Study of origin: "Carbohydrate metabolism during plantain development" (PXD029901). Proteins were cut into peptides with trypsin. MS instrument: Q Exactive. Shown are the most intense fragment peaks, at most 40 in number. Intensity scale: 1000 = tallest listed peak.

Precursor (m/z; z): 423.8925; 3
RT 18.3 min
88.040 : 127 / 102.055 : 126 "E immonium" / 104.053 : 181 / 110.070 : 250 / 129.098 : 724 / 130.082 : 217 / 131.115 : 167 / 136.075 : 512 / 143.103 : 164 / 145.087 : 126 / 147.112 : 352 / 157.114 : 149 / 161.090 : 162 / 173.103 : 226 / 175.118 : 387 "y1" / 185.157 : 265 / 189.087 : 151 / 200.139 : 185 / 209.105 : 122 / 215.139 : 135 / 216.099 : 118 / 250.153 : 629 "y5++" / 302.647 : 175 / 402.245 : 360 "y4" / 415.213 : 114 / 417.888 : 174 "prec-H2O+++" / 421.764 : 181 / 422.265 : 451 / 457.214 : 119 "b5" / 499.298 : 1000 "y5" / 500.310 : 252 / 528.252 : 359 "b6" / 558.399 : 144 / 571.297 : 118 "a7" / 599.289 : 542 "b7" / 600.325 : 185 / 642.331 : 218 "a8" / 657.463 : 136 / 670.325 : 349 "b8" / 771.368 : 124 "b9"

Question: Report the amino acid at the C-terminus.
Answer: Arginine (R)

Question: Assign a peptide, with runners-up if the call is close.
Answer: RGEGGAAATPGGLR
Match probability: 99%
Lower-ranked matches: none close

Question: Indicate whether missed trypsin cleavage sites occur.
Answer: After R1; 1 in total.

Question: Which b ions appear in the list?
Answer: b5, b6, b7, b8 and b9.